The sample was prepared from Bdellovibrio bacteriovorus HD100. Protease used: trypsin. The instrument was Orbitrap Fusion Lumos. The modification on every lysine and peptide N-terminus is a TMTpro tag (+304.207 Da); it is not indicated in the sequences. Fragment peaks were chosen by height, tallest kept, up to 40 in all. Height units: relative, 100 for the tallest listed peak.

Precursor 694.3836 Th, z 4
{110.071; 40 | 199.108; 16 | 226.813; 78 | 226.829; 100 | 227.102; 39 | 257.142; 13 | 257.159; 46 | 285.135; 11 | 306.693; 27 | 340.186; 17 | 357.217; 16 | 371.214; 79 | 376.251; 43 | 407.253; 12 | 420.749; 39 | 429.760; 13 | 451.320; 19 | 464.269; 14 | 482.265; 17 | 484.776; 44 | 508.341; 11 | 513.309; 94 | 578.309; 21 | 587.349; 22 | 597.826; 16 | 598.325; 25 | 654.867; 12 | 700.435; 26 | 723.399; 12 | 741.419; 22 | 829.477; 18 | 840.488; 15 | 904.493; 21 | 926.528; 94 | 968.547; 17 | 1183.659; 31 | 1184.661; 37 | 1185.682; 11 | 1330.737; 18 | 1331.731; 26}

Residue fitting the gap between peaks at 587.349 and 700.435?
A gap of 113.086 fits leucine or isoleucine (L/I), residue mass 113.084.

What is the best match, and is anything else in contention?
#1 AHVEVQPEIHFGTVPEIAELVR 99%

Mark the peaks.
imm(H) = 110.07, internal PE-CO = 199.11, internal PE = 227.10, internal HF-CO = 257.14, b2^2+ = 257.16, internal HF = 285.14, b3^2+ = 306.69, internal PEI = 340.19, b4^2+ = 371.21, b1 = 376.25, b5^2+ = 420.75, b10^3+ = 482.27, b6^2+ = 484.78, b2 = 513.31, y5 = 587.35, b8^2+ = 597.83, y6 = 700.44, b4 = 741.42, y7 = 829.48, b5 = 840.49, y8 = 926.53, b6 = 968.55, y11 = 1183.66, y11 M+1 = 1184.66, y12 = 1330.74, y12 M+1 = 1331.73

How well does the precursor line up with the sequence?
Calculated m/z: 694.3845; error: -1.2 ppm.